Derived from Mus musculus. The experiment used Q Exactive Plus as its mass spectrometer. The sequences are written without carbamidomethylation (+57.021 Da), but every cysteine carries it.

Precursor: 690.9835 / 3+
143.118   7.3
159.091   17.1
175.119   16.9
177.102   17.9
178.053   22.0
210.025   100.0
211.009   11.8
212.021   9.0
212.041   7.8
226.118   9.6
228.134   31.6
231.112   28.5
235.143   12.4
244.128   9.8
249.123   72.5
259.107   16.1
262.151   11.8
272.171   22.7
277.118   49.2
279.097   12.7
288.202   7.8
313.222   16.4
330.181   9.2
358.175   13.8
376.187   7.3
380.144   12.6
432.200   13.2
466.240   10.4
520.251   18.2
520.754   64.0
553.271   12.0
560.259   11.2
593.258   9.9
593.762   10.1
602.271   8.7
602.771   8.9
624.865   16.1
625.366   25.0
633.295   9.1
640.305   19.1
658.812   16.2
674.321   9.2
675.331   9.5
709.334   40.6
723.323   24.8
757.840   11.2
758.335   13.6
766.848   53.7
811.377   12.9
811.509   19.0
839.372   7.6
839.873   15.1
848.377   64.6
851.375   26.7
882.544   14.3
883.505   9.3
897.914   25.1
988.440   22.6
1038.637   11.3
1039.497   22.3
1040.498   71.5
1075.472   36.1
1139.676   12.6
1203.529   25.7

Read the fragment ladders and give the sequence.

Precursor record: m/z 690.9835 | charge 3+ | neutral mass 2069.929 Da.

Starting from water plus a proton (19.018), the y series reads from the C-terminus:
y1 175.119: +156.101 = R
y2 272.171: +97.052 = P
y3 432.200: +160.029 = C(+57.02)
y4 560.259: +128.059 = Q
y5 723.323: +163.064 = Y
y6 851.375: +128.052 = Q
y7 988.440: +137.065 = H
y8 1075.472: +87.032 = S
y9 1203.529: +128.057 = Q
Subtracting the last y ion from MH+: 867.41 = a gap, left open

Start at 1.007 (a proton) and follow the b series from the N-terminus:
b2 277.118: +276.111 = a gap (could be E + F, in either order)
b3 376.187: +99.069 = V

Across the two ladders, b 376.187 to the complement of y 1203.529: 492.23 = a gap, left open

That gives [276.111 Da]V[492.23 Da]QSHQYQCPR; these steps do not settle the rest.

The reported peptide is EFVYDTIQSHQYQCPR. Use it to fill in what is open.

- EF: calculated 276.111, observed 276.111
- YDTI: calculated 492.222, observed 492.23
The whole peptide comes to 2069.927 Da, against 2069.929 measured.

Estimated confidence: very strong, 99%
Explained peaks: 175.119 y1+ | 272.171 y2+ | 432.200 y3+ | 560.259 y4+ | 723.323 y5+ | 851.375 y6+ | 988.440 y7+ | 1075.472 y8+ | 1203.529 y9+ | 602.271 y9++ | 658.812 y10++ | 709.334 y11++ | 766.848 y12++ | 848.377 y13++ | 897.914 y14++ | 277.118 b2+ | 376.187 b3+ | 593.258 y9-H2O++ | 757.840 y12-H2O++ | 758.335 y12-NH3++ | 839.372 y13-H2O++ | 839.873 y13-NH3++ | 259.107 b2-H2O+ | 358.175 b3-H2O+ | 249.123 a2+ | 279.097 internal YD | 380.144 internal YDT | 466.240 internal IQSH | 593.762 y9-H2O++ M+1 | 602.771 y9++ M+1